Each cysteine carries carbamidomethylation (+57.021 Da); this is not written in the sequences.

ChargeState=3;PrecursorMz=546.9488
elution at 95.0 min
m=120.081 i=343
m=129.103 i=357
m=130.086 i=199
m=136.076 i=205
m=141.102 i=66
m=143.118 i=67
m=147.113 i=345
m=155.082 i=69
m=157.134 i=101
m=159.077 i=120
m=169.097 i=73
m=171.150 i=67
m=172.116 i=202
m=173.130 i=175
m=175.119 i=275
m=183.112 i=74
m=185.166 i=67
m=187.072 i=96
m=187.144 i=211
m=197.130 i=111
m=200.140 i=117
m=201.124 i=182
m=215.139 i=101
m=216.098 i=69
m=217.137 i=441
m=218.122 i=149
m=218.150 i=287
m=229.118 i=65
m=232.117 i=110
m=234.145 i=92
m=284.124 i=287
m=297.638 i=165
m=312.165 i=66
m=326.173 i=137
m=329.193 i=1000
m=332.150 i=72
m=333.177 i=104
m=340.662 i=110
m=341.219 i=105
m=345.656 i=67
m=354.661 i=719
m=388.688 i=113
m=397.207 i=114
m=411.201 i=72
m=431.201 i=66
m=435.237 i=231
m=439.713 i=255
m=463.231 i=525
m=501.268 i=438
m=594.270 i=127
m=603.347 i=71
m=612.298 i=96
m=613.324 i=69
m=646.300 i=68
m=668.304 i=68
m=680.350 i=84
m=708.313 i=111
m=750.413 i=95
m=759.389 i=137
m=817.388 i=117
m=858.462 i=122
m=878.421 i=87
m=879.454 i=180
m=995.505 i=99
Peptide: LSDTNIHVLMADPGR, 99%
Modified residues: none
Chemical formula: C69H115N21O23S
Theoretical neutral mass: 1637.8195 Da
Error: +3.1 ppm
Matched intensity: 20%
Cleavages seen: 7 of 14
Protein: Retinol dehydrogenase 13 (dhs-24, Q9U1Y6)
Order not shown by the fragments: L1-S2, D3-I6, M10-D12, P13-G14
Labelled peaks:
m=120.081 i=343 (unassigned)
m=129.103 i=357 (unassigned)
m=130.086 i=199 (unassigned)
m=136.076 i=205 (unassigned)
m=141.102 i=66 (unassigned)
m=143.118 i=67 (unassigned)
m=147.113 i=345 (unassigned)
m=155.082 i=69 (unassigned)
m=157.134 i=101 (unassigned)
m=159.077 i=120 (unassigned)
m=169.097 i=73 (unassigned)
m=171.150 i=67 (unassigned)
m=172.116 i=202 (unassigned)
m=173.130 i=175 (a2)
m=175.119 i=275 (y1)
m=183.112 i=74 (b2-18)
m=185.166 i=67 (unassigned)
m=187.072 i=96 (unassigned)
m=187.144 i=211 (unassigned)
m=197.130 i=111 (unassigned)
m=200.140 i=117 (unassigned)
m=201.124 i=182 (b2)
m=215.139 i=101 (unassigned)
m=216.098 i=69 (unassigned)
m=217.137 i=441 (unassigned)
m=218.122 i=149 (unassigned)
m=218.150 i=287 (unassigned)
m=229.118 i=65 (unassigned)
m=232.117 i=110 (unassigned)
m=234.145 i=92 (unassigned)
m=284.124 i=287 (unassigned)
m=297.638 i=165 (unassigned)
m=312.165 i=66 (y3-17)
m=326.173 i=137 (unassigned)
m=329.193 i=1000 (y3)
m=332.150 i=72 (unassigned)
m=333.177 i=104 (unassigned)
m=340.662 i=110 (unassigned)
m=341.219 i=105 (unassigned)
m=345.656 i=67 (unassigned)
m=354.661 i=719 (unassigned)
m=388.688 i=113 (unassigned)
m=397.207 i=114 (unassigned)
m=411.201 i=72 (unassigned)
m=431.201 i=66 (unassigned)
m=435.237 i=231 (unassigned)
m=439.713 i=255 (unassigned)
m=463.231 i=525 (unassigned)
m=501.268 i=438 (unassigned)
m=594.270 i=127 (unassigned)
m=603.347 i=71 (unassigned)
m=612.298 i=96 (unassigned)
m=613.324 i=69 (unassigned)
m=646.300 i=68 (y6)
m=668.304 i=68 (unassigned)
m=680.350 i=84 (unassigned)
m=708.313 i=111 (unassigned)
m=750.413 i=95 (unassigned)
m=759.389 i=137 (y7)
m=817.388 i=117 (unassigned)
m=858.462 i=122 (y8)
m=878.421 i=87 (unassigned)
m=879.454 i=180 (unassigned)
m=995.505 i=99 (y9)

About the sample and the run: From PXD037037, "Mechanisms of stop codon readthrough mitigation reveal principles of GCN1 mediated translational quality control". Species listed for the study: Caenorhabditis elegans and Homo sapiens. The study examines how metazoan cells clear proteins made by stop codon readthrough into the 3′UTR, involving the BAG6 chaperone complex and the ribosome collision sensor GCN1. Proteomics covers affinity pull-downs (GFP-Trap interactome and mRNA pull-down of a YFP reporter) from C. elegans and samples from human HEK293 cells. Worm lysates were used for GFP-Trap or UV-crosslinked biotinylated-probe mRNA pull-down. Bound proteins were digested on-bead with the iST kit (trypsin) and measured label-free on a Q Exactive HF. Protein cleavage by trypsin. Data were collected with HCD fragmentation on Q Exactive HF.